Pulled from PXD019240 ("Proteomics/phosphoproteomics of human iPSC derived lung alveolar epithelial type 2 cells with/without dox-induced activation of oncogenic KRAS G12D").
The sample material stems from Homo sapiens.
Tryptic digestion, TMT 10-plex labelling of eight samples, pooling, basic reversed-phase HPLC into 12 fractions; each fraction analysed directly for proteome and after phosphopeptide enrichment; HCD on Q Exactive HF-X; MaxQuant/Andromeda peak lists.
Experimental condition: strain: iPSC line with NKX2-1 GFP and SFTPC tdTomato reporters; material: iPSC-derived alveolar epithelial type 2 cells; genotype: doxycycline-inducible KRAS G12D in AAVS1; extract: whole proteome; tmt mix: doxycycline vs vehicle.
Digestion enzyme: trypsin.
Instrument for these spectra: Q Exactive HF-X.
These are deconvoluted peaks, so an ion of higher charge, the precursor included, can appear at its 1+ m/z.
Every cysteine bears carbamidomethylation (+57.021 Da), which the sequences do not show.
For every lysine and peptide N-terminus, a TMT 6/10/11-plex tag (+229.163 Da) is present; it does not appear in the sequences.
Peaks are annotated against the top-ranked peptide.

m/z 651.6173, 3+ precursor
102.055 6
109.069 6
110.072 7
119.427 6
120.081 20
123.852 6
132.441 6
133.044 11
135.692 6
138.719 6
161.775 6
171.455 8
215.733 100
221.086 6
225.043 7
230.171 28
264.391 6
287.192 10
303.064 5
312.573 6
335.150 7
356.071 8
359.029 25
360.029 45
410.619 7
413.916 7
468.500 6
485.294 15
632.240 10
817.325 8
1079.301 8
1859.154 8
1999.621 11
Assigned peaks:
ion	m/z
y2 +CR	335.150
y4 +CH	632.240
y6 +GQ	817.325
b1 +G	287.192
b3 +PT	485.294
imm. E	102.055
imm. H	110.072
imm. F	120.081
imm. C(cam)	133.044
cleaved tag	230.171
Proposed peptide: GPTCNEFTGQCHCR
Estimated confidence: highly likely
Calculated mass: 1951.8290 Da
Precursor error: +0.5 ppm
Cleavages seen: 5 of 13
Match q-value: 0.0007
Protein: Laminin subunit beta-2 (LAMB2, P55268)
Measured neutral mass: 1951.830 Da
Order taken from the database: P2-T3, C4-T8, G9-Q10, C11-H12, C13-R14